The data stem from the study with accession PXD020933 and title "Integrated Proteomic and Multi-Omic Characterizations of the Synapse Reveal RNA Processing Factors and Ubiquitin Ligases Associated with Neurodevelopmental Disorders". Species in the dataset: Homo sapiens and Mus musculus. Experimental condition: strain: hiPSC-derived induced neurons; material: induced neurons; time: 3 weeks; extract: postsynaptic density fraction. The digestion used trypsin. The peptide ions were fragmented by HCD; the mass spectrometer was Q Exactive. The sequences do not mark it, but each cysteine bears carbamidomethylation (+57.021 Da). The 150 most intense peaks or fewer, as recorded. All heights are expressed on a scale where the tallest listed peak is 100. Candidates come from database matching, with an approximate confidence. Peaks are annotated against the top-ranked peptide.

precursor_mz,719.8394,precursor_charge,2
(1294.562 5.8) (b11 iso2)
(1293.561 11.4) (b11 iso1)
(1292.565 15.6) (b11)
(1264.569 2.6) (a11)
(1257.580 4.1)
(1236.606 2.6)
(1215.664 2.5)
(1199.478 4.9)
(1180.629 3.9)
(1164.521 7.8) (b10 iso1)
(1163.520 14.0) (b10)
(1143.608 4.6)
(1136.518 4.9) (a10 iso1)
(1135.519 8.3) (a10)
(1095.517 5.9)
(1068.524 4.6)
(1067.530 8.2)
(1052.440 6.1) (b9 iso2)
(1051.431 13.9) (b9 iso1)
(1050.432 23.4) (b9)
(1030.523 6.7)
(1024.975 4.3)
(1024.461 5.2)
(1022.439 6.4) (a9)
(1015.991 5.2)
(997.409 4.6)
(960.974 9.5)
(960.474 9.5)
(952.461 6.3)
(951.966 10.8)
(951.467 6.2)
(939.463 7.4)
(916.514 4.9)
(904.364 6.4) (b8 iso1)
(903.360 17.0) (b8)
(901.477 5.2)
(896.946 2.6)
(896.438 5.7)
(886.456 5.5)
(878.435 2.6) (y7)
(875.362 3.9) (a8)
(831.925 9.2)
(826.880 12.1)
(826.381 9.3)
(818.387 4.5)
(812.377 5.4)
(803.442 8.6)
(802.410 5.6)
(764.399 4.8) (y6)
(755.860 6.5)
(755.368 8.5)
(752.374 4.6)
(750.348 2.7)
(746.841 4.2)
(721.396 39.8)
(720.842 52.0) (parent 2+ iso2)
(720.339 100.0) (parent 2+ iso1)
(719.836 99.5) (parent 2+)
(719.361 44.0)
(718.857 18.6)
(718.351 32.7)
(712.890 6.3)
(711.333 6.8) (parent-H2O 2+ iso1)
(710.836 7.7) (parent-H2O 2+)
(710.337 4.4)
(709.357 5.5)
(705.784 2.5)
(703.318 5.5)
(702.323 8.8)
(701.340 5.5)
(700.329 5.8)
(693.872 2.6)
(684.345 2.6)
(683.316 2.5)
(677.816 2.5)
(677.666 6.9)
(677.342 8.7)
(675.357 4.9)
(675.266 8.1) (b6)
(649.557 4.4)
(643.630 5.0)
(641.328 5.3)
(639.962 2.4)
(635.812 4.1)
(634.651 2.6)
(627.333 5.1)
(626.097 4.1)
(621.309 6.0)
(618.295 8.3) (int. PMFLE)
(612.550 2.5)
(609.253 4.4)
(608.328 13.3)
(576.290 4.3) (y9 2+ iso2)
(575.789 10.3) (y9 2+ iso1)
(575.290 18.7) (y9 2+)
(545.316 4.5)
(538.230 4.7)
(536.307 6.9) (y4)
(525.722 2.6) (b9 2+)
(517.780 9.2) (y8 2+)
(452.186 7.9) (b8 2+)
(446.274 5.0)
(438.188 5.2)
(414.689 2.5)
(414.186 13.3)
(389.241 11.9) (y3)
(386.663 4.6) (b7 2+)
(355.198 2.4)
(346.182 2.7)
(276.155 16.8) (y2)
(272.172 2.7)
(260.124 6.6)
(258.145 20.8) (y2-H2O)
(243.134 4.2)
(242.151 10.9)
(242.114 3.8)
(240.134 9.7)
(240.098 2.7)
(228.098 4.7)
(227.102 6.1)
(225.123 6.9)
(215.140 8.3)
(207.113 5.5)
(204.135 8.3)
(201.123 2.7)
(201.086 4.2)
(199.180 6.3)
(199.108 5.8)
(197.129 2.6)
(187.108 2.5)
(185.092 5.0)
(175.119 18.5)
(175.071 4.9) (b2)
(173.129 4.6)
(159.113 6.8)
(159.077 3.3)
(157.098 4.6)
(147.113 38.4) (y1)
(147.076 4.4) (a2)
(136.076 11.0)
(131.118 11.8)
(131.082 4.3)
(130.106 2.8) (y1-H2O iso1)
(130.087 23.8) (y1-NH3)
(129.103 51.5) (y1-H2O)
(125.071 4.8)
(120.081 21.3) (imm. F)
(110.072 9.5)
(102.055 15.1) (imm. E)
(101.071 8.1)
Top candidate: SSDDRNPMFLEK (confidence 0.99)
Mods: none | Monoisotopic mass: 1437.6558 Da | Bond coverage: 10 of 11 | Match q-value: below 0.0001 | Protein match: G protein-regulated inducer of neurite outgrowth 1 (GPRIN1, Q7Z2K8) | Residues: 141-152 | Species: Homo sapiens | Observed mass: 1437.664 Da | Residues the ladder does not order: none